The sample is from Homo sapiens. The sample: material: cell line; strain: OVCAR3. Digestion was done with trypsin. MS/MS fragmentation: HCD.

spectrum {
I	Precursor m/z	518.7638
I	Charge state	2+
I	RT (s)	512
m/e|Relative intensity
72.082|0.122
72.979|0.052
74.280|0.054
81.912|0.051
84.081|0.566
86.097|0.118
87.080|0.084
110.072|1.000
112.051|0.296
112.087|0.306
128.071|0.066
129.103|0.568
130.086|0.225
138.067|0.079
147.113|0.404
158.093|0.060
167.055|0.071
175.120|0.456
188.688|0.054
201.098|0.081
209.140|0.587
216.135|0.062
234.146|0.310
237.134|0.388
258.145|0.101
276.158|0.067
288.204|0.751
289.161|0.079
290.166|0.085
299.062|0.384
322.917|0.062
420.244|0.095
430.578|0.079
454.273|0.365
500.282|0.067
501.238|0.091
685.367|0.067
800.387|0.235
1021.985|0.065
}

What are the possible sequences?
HVDHQSVSK
Estimated confidence: 0.99
Could also be: -

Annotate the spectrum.
  72.082 imm(V)
  84.081 imm(K-17)
  110.072 imm(H)
  129.103 y1-18
  130.086 y1-17
  147.113 y1
  209.140 a2
  216.135 y2-18
  234.146 y2
  237.134 b2
  420.244 y4
  685.367 y6
  800.387 y7

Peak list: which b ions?
b2.